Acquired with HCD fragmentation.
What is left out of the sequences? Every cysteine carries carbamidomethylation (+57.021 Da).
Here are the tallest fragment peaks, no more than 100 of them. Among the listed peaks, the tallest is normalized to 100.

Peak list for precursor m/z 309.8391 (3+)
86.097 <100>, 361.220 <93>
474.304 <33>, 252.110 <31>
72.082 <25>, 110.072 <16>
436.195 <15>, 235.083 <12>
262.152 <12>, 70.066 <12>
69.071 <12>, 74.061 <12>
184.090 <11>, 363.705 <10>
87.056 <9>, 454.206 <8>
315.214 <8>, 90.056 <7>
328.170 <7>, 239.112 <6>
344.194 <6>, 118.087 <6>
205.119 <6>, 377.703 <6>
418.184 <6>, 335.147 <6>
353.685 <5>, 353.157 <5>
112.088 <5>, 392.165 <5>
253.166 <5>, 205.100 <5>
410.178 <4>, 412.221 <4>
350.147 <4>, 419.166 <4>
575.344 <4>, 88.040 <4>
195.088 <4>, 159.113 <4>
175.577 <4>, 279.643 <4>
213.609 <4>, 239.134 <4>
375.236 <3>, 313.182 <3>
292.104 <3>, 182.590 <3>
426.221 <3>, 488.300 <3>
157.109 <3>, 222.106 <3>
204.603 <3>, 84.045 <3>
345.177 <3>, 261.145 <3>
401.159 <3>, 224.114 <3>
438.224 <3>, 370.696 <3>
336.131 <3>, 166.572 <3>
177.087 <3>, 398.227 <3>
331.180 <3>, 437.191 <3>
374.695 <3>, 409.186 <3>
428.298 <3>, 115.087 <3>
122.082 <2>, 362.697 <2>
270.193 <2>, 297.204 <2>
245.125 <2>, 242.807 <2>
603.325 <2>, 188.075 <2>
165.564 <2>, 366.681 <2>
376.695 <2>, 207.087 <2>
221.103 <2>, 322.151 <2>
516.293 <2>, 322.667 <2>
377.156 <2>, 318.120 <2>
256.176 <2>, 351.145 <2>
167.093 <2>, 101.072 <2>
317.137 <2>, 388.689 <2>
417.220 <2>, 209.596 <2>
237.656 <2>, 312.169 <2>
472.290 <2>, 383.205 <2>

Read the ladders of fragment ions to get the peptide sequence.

The precursor sits at m/z 309.8391 with charge 3+, so the neutral mass is 926.495 Da.

Reading the y ions from the C-terminus, with water plus a proton (19.018) as the start:
y1 118.087: +99.069 = V
y2 205.119: +87.032 = S
y3 361.220: +156.101 = R
y4 474.304: +113.084 = L/I
How far from the last y ion to MH+? 453.20 = an unread stretch

From the N-terminus, the b series, with one proton (1.007) as its origin:
b2 252.110: +251.103 = a mass that would fit H + N
b3 353.157: +101.047 = T
b4 454.206: +101.049 = T

These singly charged ions give only part of the sequence: <251.103>TTLRSV. Each L may be isoleucine.

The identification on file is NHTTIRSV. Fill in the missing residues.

NH accounts for the 251.103 gap (calc. 251.102).
Total: 926.493 Da calculated, 926.495 Da from the precursor.

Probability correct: 99%
Peak labels: 72.082 = imm. V | 74.061 = imm. T | 86.097 = imm. L/I | 87.056 = a1 | 110.072 = imm. H | 112.088 = imm. R-NH3 | 118.087 = y1 | 205.119 = y2 | 221.103 = int(HT-H2O) | 224.114 = a2 | 235.083 = b2-NH3 | 237.656 = y4++ | 239.112 = int(HT) | 252.110 = b2 | 270.193 = int(IR) | 335.147 = b3-H2O | 336.131 = b3-NH3 | 344.194 = y3-NH3 | 353.157 = b3 | 353.685 = b6-NH3++ | 361.220 = y3 | 398.227 = y7-H2O++ | 436.195 = b4-H2O | 454.206 = b4 | 472.290 = int(TTIR) | 474.304 = y4